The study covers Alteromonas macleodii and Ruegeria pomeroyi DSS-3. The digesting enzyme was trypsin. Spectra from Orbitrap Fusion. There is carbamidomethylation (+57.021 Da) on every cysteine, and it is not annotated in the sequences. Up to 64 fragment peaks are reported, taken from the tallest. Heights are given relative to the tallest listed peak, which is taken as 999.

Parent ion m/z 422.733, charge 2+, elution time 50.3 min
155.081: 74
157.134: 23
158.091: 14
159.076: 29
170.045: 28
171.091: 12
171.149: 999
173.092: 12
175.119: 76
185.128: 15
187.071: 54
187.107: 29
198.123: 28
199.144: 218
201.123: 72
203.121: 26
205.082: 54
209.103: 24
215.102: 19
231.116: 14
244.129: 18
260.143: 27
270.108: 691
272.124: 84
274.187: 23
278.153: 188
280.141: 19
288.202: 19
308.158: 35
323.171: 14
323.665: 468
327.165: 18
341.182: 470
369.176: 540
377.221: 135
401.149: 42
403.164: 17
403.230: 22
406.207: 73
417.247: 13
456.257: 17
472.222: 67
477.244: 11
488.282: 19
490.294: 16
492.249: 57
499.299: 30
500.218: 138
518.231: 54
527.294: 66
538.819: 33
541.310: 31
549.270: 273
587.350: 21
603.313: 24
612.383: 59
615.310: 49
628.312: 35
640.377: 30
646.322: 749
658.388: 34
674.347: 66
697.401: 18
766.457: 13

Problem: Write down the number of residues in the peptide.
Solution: 8 residues.

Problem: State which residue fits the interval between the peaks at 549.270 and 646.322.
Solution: The match is proline (P): gap 97.052, residue mass 97.053.

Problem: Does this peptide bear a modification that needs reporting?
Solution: No, none to report.

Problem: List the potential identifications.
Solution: VVPGDVMK
Conf.: secure, 99%

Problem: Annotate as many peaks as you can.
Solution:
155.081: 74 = internal-PG
157.134: 23 = n/a
158.091: 14 = n/a
159.076: 29 = n/a
170.045: 28 = n/a
171.091: 12 = n/a
171.149: 999 = a2
173.092: 12 = n/a
175.119: 76 = n/a
185.128: 15 = n/a
187.071: 54 = n/a
187.107: 29 = internal-DV-CO
198.123: 28 = n/a
199.144: 218 = b2
201.123: 72 = n/a
203.121: 26 = internal-VM-CO
205.082: 54 = n/a
209.103: 24 = n/a
215.102: 19 = internal-DV
231.116: 14 = internal-VM
244.129: 18 = n/a
260.143: 27 = y2-H2O
270.108: 691 = internal-PGD
272.124: 84 = internal-GDV
274.187: 23 = n/a
278.153: 188 = y2
280.141: 19 = n/a
288.202: 19 = n/a
308.158: 35 = n/a
323.171: 14 = n/a
323.665: 468 = y6++
327.165: 18 = n/a
341.182: 470 = n/a
369.176: 540 = internal-VPGD
377.221: 135 = y3
401.149: 42 = n/a
403.164: 17 = internal-GDVM
403.230: 22 = n/a
406.207: 73 = n/a
417.247: 13 = n/a
456.257: 17 = n/a
472.222: 67 = n/a
477.244: 11 = n/a
488.282: 19 = n/a
490.294: 16 = n/a
492.249: 57 = y4
499.299: 30 = n/a
500.218: 138 = internal-PGDVM
518.231: 54 = n/a
527.294: 66 = n/a
538.819: 33 = n/a
541.310: 31 = n/a
549.270: 273 = y5
587.350: 21 = n/a
603.313: 24 = n/a
612.383: 59 = n/a
615.310: 49 = n/a
628.312: 35 = y6-H2O
640.377: 30 = n/a
646.322: 749 = y6
658.388: 34 = n/a
674.347: 66 = n/a
697.401: 18 = n/a
766.457: 13 = n/a

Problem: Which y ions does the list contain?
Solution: y2, y3, y4, y5 and y6.

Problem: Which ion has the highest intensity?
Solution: The peak at m/z 171.149 is assigned to a2, which represents the first 2 residues (VV), charge 1+, minus CO.

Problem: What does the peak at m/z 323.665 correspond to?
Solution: m/z: 323.665 | Ion: y6++ | Description: the last 6 residues (PGDVMK), charge 2+